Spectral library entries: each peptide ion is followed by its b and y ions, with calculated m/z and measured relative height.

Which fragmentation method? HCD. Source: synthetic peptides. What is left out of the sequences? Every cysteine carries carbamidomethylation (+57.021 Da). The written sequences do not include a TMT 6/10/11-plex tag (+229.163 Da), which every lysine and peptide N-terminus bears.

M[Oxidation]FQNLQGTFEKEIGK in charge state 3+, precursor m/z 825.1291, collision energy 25
376.276 25 y1
377.206 38 b1
433.297 50 y2
516.845 100 y5^2
546.381 50 y3
581.366 25 y6^2
652.333 12 b3
654.900 25 y7^2
675.424 25 y4
705.424 12 y8^2
733.935 62 y9^2
797.964 50 y10^2
854.506 12 y11^2
879.460 25 b5
899.982 38 b11^2
911.527 38 y12^2
964.503 62 b12^2
975.557 38 y13^2
1007.518 12 b6
1021.045 62 b13^2
1032.682 12 y5
1049.091 75 y14^2
1441.698 25 b10

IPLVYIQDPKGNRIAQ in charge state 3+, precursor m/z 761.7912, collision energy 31
147.076 1 y1
343.254 34 b1
553.391 2 b3
556.841 100 y8^2
614.354 1 y9^2
652.460 4 b4
815.523 2 b5
816.457 1 y12^2
865.991 1 y13^2
971.060 19 y15^2
1112.674 3 y8
1171.692 9 b8

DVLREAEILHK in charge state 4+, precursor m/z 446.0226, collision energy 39
257.171 32 y2^2
313.713 3 y3^2
345.197 8 b1
357.229 3 b4^2
376.276 53 y1
421.750 5 b5^2
444.266 7 b2
457.269 11 b6^2
479.631 1 y10^3
513.335 32 y2
521.790 100 b7^2
557.350 2 b3
578.332 25 b8^2
626.419 3 y3
634.874 11 b9^2
1042.573 4 b7
1155.657 1 b8

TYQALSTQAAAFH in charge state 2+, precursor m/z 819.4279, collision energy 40
156.077 100 y1
303.145 18 y2
331.218 13 b1
374.182 4 y3
445.219 2 y4
494.281 13 b2
622.340 34 b3
693.377 52 b4
806.461 25 b5
893.493 12 b6
994.541 4 b7
1122.599 4 b8
1193.636 4 b9
1264.673 2 b10

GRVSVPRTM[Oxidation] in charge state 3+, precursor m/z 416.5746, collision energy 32
166.053 46 y1
222.150 92 b2^2
267.101 24 y2
271.684 14 b3^2
315.200 39 b4^2
364.734 95 b5^2
413.261 41 b6^2
520.255 100 y4
541.835 19 b8^2
619.323 15 y5
706.355 12 y6
805.424 10 y7

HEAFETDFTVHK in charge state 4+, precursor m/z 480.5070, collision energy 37
184.118 15 b1^2
248.639 59 b2^2
257.171 59 y2^2
284.158 41 b3^2
306.705 18 y3^2
357.229 10 y4^2
357.692 5 b4^2
367.229 71 b1
376.276 87 y1
422.214 13 b5^2
430.763 13 y5^2
488.277 14 y6^2
496.272 53 b2
513.335 100 y2
530.251 19 b7^2
538.801 18 y7^2
567.309 67 b3
603.322 14 y8^2
612.403 25 y3
676.856 7 y9^2
713.451 15 y4
714.377 12 b4
843.420 6 b5
1059.495 7 b7

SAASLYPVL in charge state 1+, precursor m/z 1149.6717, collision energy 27
317.202 1 b1
328.223 4 y3
388.239 3 b2
459.276 7 b3
491.286 2 y4
546.308 12 b4
659.393 42 b5
822.456 100 b6
919.509 2 b7
1018.577 11 b8

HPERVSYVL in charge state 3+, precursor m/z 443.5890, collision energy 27
132.102 19 y1
231.170 3 y2
367.229 5 b1
468.267 11 b6^2
549.798 100 b7^2
599.333 56 b8^2
1098.589 2 b7

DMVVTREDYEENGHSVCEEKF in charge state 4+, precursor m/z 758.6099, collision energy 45
166.086 6 y1
345.197 76 b1
466.265 12 b6^2
476.238 51 b2
523.344 33 y2
530.787 4 b7^2
575.306 68 b3
588.300 100 b8^2
635.626 4 b14^3
652.387 21 y3
669.832 13 b9^2
674.374 41 b4
734.353 39 b10^2
775.422 12 b5
781.429 14 y4
798.874 40 b11^2
847.388 5 y12^2
855.896 38 b12^2
884.406 32 b13^2
941.460 19 y5
1040.528 11 y6
1127.560 7 y7
1175.593 4 b8

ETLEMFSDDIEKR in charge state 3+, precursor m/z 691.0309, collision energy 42
175.119 52 y1
266.692 65 y2^2
331.213 29 y3^2
359.213 51 b1
387.755 62 y4^2
445.269 33 y5^2
460.260 43 b2
532.377 13 y2
573.345 42 b3
619.833 4 y8^2
661.419 4 y3
685.353 7 y9^2
702.387 100 b4
774.503 16 y4
806.416 6 y11^2
833.428 42 b5
889.530 10 y5
980.496 9 b6
1091.589 10 y7
1182.555 7 b8
1238.658 9 y8
1297.582 10 b9
1369.698 6 y9
1498.741 5 y10

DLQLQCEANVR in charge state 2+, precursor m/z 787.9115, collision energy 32
175.119 61 y1
274.187 11 y2
345.197 100 b1
388.230 8 y3
458.281 44 b2
459.267 55 y4
559.275 1 y9^2
586.340 82 b3
588.310 10 y5
699.424 47 b4
748.341 26 y6
827.482 57 b5
876.399 33 y7
987.513 14 b6
989.483 41 y8
1116.556 27 b7
1117.542 39 y9
1187.593 15 b8
1230.626 49 y10
1301.636 19 b9
1400.704 14 b10

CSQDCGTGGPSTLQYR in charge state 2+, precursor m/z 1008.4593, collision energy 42
175.119 79 y1
338.182 26 y2
390.201 97 b1
466.241 22 y3
477.233 37 b2
579.325 24 y4
605.291 38 b3
680.373 13 y5
720.318 100 b4
864.457 14 y7
880.349 20 b5
921.479 20 y8
937.371 26 b6
978.500 15 y9
1038.418 15 b7
1079.548 7 y10
1095.440 20 b8
1136.569 10 y11
1152.461 39 b9
1296.600 33 y12
1626.718 7 y15